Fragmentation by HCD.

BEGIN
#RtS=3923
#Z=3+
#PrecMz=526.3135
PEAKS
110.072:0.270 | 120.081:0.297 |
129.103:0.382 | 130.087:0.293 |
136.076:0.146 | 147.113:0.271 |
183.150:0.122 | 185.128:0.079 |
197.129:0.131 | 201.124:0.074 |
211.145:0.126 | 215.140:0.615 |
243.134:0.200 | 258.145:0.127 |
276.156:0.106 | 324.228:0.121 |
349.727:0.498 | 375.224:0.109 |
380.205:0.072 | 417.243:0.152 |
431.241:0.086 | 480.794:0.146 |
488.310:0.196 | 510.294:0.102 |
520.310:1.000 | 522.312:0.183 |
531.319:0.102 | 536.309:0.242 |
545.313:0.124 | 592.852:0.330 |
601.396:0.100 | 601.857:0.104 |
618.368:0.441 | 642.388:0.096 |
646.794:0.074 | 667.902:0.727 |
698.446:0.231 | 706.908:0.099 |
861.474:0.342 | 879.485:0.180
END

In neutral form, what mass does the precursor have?
Evaluating 3 × (m/z − 1.00728) gives 1575.919 Da.

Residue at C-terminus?
K (lysine).

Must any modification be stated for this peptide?
None.

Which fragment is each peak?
[(147.113, "y1"), (276.156, "y2"), (375.224, "y3"), (488.310, "y4"), (601.396, "y5"), (698.446, "y6"), (349.727, "y6^2"), (618.368, "y10^2"), (667.902, "y11^2"), (243.134, "b2"), (879.485, "b7"), (545.313, "b9^2"), (601.857, "b10^2"), (129.103, "y1-H2O"), (130.087, "y1-NH3"), (258.145, "y2-H2O"), (861.474, "b7-H2O"), (431.241, "b7-H2O^2"), (536.309, "b9-H2O^2"), (592.852, "b10-H2O^2"), (642.388, "b11-H2O^2"), (706.908, "b12-H2O^2"), (215.140, "a2"), (520.310, "precursor-H2O^3"), (183.150, "int(PL-CO)"), (211.145, "int(PL)"), (324.228, "int(PLL)"), (110.072, "imm H"), (120.081, "imm F")]

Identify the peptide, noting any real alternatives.
ELVFRPHPLLVEK
Est. probability: 0.99

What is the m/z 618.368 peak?
m/z 618.368 represents y10^2, namely the last 10 residues (FRPHPLLVEK), charge 2+.